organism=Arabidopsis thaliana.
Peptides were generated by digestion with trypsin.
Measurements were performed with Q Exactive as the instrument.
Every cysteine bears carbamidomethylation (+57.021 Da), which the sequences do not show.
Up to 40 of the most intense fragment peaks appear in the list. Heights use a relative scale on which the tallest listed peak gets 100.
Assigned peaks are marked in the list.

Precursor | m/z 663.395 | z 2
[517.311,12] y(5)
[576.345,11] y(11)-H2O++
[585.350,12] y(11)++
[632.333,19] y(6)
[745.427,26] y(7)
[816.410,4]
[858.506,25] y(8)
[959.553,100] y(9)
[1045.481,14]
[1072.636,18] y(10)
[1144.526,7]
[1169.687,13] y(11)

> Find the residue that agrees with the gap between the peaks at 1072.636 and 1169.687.
Measured gap 97.051 versus residue mass 97.053: a match to proline (P).

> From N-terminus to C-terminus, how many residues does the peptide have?
13 amino acid residues.

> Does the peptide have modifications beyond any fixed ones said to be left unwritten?
No reportable modification.

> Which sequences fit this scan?
* GVPITLLDTAGIR - 0.99

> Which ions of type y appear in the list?
y5, y6, y7, y8, y9, y10 and y11.